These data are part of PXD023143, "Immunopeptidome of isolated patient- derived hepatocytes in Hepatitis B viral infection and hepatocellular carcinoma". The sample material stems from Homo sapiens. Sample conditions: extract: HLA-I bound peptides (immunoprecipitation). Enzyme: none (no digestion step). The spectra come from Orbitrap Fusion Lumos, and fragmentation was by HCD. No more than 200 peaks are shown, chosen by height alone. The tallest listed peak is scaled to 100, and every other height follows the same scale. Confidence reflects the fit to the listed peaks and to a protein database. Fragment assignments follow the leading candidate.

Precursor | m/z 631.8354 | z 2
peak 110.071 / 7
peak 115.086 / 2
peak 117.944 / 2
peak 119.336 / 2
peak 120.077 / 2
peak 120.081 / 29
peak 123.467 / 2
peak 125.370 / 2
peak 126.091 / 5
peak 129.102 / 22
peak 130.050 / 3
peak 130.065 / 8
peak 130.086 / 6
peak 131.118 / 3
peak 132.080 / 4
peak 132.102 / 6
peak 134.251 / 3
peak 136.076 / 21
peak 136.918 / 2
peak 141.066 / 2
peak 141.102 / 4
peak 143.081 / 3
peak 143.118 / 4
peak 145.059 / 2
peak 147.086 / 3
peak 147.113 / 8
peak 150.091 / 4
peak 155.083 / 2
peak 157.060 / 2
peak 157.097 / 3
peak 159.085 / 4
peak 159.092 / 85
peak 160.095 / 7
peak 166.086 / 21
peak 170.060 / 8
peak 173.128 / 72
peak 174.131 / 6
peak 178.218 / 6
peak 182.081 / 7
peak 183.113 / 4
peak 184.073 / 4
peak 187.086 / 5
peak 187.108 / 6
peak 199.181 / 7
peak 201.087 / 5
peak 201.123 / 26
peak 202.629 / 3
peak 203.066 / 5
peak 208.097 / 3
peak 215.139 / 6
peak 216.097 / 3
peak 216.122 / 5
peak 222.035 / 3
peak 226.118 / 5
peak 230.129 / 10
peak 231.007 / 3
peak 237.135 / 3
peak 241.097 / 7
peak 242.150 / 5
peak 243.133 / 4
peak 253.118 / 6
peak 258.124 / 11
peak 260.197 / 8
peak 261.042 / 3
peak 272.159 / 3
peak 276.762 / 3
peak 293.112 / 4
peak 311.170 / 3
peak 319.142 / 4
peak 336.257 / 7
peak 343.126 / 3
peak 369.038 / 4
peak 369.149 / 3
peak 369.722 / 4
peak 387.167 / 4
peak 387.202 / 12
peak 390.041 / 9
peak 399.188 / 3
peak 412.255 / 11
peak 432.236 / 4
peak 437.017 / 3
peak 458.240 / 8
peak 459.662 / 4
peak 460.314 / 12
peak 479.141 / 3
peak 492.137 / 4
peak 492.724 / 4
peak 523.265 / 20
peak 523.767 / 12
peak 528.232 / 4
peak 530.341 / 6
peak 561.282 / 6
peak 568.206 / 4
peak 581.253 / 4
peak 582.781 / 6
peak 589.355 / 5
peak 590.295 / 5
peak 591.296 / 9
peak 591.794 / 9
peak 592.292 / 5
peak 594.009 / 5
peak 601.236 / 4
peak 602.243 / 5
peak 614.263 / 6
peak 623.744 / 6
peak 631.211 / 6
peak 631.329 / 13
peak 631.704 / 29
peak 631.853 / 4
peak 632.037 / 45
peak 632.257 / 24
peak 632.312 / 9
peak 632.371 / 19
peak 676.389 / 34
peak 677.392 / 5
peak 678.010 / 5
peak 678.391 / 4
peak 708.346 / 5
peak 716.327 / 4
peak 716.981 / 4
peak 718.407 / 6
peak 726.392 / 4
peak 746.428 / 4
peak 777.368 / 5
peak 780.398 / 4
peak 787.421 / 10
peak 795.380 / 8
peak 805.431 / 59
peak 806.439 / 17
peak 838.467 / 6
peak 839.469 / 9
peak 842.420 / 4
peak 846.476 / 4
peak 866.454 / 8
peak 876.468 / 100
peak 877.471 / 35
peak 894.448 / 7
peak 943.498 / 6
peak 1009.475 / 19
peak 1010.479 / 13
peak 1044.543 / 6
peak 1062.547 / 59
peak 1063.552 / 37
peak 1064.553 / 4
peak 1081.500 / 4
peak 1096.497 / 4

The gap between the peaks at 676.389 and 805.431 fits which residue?
Observed difference: 129.042. Matching residue: glutamate (E). Residue mass: 129.043.

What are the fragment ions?
147.113 y1 +K, 260.197 y2 +L, 460.314 y4 +SL, 589.355 y5 +E, 676.389 y6 +S, 805.431 y7 +E, 876.468 y8 +A, 1062.547 y9 +W, 201.123 b2 +SL, 387.202 b3 +W, 458.240 b4 +A, 129.102 y1-H2O, 130.086 y1-NH3, 787.421 y7-H2O, 1044.543 y9-H2O, 523.265 y9-NH3++, 183.113 b2-H2O, 173.128 a2, 201.087 int. AE, 230.129 int. WA-CO, 258.124 int. WA, 387.167 int. WAE, 159.092 imm. W, 160.095 imm. W isotope, 174.131 a2 isotope, 523.767 y9-NH3++ isotope, 677.392 y6 isotope, 678.391 y6 2nd isotope, 806.439 y7 isotope, 877.471 y8 isotope, 1063.552 y9 isotope, 1064.553 y9 2nd isotope

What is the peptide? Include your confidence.
* SLWAESESLLK (prob. 99%)
Further peaks fit a co-eluting peptide: RQFEFSVDSF (2+, m/z 631.30): 166.086 y1, 253.118 y2, 432.236 b3, 561.282 b4, 708.346 b5, 795.380 b6, 894.448 b7, 1009.475 b8